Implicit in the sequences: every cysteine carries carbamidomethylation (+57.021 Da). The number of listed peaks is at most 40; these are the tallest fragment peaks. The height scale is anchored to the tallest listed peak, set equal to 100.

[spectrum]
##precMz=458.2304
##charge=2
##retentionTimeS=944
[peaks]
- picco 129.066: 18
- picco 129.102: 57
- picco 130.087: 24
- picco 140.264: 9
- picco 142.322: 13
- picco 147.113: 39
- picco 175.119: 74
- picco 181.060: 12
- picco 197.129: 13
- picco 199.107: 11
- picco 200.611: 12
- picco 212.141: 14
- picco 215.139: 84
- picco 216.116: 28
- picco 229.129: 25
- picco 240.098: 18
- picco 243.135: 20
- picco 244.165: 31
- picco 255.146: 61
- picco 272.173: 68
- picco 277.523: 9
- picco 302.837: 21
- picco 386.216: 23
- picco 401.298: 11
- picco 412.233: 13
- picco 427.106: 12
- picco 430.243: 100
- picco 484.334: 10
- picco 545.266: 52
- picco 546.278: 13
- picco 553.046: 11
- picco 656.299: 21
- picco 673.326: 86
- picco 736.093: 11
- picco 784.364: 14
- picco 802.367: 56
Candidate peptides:
1. IEQDGTPR [99%]
Formula: C37H62N12O15; From protein: Spermidine/putrescine import ATP-binding protein PotA (potA, B4EYI2)
Fragment ions: 430.24 is y4; 673.33 is y6; 215.14 is a2; 175.12 is y1; 272.17 is y2; 255.15 is y2-NH3; 802.37 is y7; 545.27 is y5; 656.30 is y6-NH3; 243.14 is b2; 784.36 is y7-H2O; 412.23 is y4-H2O; 199.11 is int(TP)

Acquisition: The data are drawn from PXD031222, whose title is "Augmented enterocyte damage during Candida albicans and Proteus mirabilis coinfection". The study's record names Candida albicans and Proteus mirabilis HI4320. Sample details: strain: HI4320; medium: KBM cell culture medium; treatment: none (unconditioned medium); time: 5 h. For digestion, trypsin was used. The experiment used Q Exactive HF as its mass spectrometer.